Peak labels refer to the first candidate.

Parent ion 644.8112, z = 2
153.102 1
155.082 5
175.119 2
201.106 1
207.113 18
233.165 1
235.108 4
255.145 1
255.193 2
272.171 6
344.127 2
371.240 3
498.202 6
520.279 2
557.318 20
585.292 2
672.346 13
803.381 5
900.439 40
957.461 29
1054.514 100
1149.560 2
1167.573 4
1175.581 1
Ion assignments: y(1) +R = 175.119, y(2) +P = 272.171, y(3) +V = 371.240, y(4) +W = 557.318, y(5) +D = 672.346, y(6) +M = 803.381, y(7) +P = 900.439, y(8) +G = 957.461, y(9) +P = 1054.514, b(2) +SF = 235.108, y(2)-NH3 = 255.145, a(2) = 207.113, internal PG = 155.082, internal PMD = 344.127, internal PGPMD = 498.202
Leading candidate: SFPGPMDWVPR (99%)
Error: +0.6 ppm
Measured neutral mass: 1287.608 Da

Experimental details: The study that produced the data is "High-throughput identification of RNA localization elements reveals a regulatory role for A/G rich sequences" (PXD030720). The sample was taken from Mus musculus. The sample: material: RNA pull-down eluate from differentiated neuronal cell lysate; extract: desthiobiotinylated RNA affinity purification. The proteins were cleaved with trypsin. MS/MS acquired on Q Exactive HF. Where isotope peaks gave a fragment's charge, it was converted to its singly charged m/z.